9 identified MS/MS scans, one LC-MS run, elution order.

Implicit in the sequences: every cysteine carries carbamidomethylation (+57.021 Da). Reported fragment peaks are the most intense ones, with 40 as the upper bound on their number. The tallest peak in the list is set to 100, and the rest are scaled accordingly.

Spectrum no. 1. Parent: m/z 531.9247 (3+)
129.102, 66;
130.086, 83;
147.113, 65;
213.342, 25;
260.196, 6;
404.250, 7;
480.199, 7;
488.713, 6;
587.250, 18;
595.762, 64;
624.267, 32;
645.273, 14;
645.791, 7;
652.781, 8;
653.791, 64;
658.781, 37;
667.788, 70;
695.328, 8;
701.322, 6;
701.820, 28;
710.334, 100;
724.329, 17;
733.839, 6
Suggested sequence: RQCTCNRVDGSLK
Match confidence: fairly high
Also possible: none found
Fragment assignments: y1-H2O 129.102; y1-NH3 130.086; y1 147.113; y2 260.196; y4 404.250; b7-NH3 2+ 480.199; b7 2+ 488.713; b9-NH3 2+ 587.250; b9 2+ 595.762; b10 2+ 624.267; b11-H2O 2+ 658.781; b11 2+ 667.788; b12 2+ 724.329

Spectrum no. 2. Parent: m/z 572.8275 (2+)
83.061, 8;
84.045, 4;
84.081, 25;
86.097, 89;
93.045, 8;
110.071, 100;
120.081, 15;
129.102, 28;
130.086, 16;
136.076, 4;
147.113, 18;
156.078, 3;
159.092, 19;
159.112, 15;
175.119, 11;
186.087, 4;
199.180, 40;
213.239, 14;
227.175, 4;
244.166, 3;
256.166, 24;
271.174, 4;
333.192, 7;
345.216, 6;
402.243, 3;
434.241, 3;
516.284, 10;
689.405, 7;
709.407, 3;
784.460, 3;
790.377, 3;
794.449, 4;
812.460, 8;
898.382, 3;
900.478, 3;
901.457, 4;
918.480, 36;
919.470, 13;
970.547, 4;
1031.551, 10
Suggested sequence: IINDRVTWK
Match confidence: high
Also possible: none found
Fragment assignments: immonium K-NH3 84.081; immonium L/I 86.097; y1-H2O 129.102; y1-NH3 130.086; y1 147.113; immonium W 159.092; a2 199.180; b2 227.175; y2 333.192; y3 434.241; y8 2+ 516.284; y5 689.405; b7-H2O 794.449; b7 812.460; y7-H2O 900.478; y7-NH3 901.457; y7 918.480; y8 1031.551

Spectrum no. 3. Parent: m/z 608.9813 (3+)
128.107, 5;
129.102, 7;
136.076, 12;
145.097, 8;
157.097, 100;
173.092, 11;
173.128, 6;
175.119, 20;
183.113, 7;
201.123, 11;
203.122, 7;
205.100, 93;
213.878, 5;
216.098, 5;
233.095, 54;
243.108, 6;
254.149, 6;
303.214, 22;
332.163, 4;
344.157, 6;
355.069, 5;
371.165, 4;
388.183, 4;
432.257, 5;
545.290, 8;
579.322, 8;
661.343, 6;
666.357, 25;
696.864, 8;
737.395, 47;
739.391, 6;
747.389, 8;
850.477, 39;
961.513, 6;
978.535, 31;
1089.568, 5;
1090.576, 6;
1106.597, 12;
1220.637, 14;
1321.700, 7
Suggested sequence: TMVTATNQQLASFEKR
Match confidence: high
Also possible: none found
Fragment assignments: internal-TA-CO 145.097; internal-TA 173.092; internal-VT-CO 173.128; y1 175.119; internal-VT-H2O 183.113; internal-VT 201.123; a2 205.100; internal-TN 216.098; b2 233.095; internal-NQ 243.108; y2 303.214; b3 332.163; internal-TNQ 344.157; internal-NQQ 371.165; internal-TATN 388.183; y3 432.257; y9-NH3 2+ 545.290; y4 579.322; y11 2+ 661.343; y5 666.357; y12 2+ 696.864; y6 737.395; y13 2+ 747.389; y7 850.477; y8-NH3 961.513; y8 978.535; y9-NH3 1089.568; y9-NH3 iso1 1090.576; y9 1106.597; y10 1220.637

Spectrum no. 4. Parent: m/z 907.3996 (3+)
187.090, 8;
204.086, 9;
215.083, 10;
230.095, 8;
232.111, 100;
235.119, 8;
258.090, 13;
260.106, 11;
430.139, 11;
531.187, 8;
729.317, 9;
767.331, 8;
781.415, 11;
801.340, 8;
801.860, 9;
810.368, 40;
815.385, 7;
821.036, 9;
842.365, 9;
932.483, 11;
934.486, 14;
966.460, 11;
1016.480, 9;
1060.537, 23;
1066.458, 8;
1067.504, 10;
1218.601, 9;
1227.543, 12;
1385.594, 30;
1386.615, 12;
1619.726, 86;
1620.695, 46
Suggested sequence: CVPCGDTPTIPHGTCGGGDYTIGATR
Match confidence: fairly high
Also possible: none found
Fragment assignments: internal-PC-CO 230.095; a2 232.111; internal-PH 235.119; internal-PC 258.090; b2 260.106; internal-PCGD 430.139; internal-PCGDT 531.187; y7 781.415; y16-NH3 2+ 801.860; y16 2+ 810.368; y24 3+ 821.036; y20 2+ 1016.480; y11 1067.504; y12 1227.543; y14 1385.594; y16 1619.726

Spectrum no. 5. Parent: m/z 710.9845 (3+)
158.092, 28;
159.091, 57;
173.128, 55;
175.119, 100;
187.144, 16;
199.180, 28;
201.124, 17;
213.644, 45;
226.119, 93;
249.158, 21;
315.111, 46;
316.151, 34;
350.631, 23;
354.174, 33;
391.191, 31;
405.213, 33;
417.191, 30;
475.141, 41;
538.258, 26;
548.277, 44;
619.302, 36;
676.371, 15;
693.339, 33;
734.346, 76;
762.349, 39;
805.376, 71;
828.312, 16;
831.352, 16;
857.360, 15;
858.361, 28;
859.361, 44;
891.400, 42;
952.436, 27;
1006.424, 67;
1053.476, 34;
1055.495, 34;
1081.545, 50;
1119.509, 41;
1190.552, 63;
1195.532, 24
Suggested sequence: CPGCPQQLALDESHFSER
Match confidence: high
Also possible: none found
Fragment assignments: y1-NH3 158.092; y1 175.119; b3 315.111; internal-PQQ 354.174; y3 391.191; b4 475.141; y4 538.258; y6 762.349; b7 828.312; y7 891.400; y8 1006.424; y9 1119.509; y10 1190.552

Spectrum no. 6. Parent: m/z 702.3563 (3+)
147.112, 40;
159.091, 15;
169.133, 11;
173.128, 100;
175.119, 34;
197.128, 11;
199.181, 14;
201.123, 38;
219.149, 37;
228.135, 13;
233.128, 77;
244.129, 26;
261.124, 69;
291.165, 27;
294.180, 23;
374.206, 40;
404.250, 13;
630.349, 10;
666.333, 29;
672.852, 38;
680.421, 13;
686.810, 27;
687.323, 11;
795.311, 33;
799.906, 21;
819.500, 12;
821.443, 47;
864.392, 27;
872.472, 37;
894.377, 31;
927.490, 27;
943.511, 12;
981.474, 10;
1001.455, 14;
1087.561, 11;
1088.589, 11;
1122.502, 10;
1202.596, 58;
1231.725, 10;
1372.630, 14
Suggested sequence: FVPYLISGVQHGCQDIGSK
Match confidence: fairly high
Also possible: none found
Fragment assignments: y1 147.112; a2 219.149; internal-SGV 244.129; y3 291.165; internal-PYL 374.206; y4 404.250; y13 2+ 686.810; y15 2+ 799.906; y8 864.392; y9 1001.455; b10-NH3 1087.561; y13 1372.630
Looks chimeric with: SDFRCEVVECPVYDSLK (3+, m/z 701.66): b6 795.311; y7 821.443; b7 894.377; y8 981.474

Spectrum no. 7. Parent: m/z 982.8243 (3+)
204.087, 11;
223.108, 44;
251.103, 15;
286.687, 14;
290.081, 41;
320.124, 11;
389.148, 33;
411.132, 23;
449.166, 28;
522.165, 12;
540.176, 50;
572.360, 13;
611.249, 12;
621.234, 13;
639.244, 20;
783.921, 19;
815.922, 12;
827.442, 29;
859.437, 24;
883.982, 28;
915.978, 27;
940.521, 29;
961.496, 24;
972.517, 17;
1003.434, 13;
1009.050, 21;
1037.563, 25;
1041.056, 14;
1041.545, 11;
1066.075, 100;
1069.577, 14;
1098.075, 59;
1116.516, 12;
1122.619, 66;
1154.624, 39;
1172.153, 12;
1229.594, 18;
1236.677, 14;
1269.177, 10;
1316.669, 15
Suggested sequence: SYCEVLGGHLLSPVSQSM[+15.9949]AAAAEGALRR
Match confidence: fairly high
Also possible: none found
Fragment assignments: a2 223.108; b2 251.103; y5 2+ 286.687; internal-CE 290.081; internal-CEV 389.148; b3 411.132; b4-H2O 522.165; b4 540.176; y5 572.360; a5 611.249; b5-H2O 621.234; b5 639.244; y16-CH4SO 2+ 783.921; y16 2+ 815.922; y17-CH4SO 2+ 827.442; y17 2+ 859.437; y18-CH4SO 2+ 883.982; y18 2+ 915.978; y19-CH4SO 2+ 940.521; parent-CH4SO 3+ 961.496; y19 2+ 972.517; b9 1003.434; y20-CH4SO 2+ 1009.050; y21-CH4SO 2+ 1037.563; y20 2+ 1041.056; y22-CH4SO 2+ 1066.075; y21 2+ 1069.577; y22 2+ 1098.075; b10 1116.516; y23-CH4SO 2+ 1122.619; y23 2+ 1154.624; b11 1229.594

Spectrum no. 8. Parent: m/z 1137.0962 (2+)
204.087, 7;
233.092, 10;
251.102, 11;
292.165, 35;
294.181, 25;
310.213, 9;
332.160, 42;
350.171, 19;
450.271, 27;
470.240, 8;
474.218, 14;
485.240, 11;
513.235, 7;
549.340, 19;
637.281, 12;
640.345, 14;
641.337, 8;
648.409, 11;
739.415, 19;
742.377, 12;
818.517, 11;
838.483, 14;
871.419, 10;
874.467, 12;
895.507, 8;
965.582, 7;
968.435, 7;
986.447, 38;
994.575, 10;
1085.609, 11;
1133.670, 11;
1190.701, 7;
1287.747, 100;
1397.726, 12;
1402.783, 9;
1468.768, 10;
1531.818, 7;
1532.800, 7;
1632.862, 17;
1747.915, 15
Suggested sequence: YSVYKTEDPGPAFGLVVGVFK
Match confidence: high
Also possible: none found
Fragment assignments: b2-H2O 233.092; b2 251.102; internal-YK 292.165; y2 294.181; b3-H2O 332.160; b3 350.171; y4 450.271; internal-PGPAF 470.240; internal-KTED 474.218; a4 485.240; b4 513.235; y5 549.340; y6 648.409; b6 742.377; y8 818.517; b7 871.419; y9 965.582; b8-H2O 968.435; b8 986.447; y11 1133.670; y12 1190.701; y13 1287.747; y14 1402.783; y15 1531.818; y16 1632.862

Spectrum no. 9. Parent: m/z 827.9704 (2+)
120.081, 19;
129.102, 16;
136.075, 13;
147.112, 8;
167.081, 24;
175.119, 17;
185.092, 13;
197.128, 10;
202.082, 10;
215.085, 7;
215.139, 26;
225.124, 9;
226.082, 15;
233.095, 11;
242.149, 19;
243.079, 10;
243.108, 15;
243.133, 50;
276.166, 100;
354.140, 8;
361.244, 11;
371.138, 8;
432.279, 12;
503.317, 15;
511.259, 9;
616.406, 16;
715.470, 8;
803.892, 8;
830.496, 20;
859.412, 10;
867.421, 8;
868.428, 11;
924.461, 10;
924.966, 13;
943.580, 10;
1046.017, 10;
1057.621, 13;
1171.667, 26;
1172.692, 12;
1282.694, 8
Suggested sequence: IELQNNLDVLAATLK
Match confidence: high
Also possible: none found
Fragment assignments: y1-H2O 129.102; y1 147.112; a2 215.139; b2-H2O 225.124; b2 243.133; y3 361.244; y4 432.279; y5 503.317; y6 616.406; y7 715.470; y8 830.496; y9 943.580; y10 1057.621; y11 1171.667; y12-NH3 1282.694

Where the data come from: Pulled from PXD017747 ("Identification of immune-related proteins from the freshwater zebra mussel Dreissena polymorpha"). The sample is from Dreissena polymorpha. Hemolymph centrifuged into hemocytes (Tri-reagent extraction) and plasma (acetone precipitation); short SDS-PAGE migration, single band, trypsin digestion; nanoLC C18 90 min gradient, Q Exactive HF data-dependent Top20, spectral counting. Digestion was done with trypsin. Spectrometer: Q Exactive HF.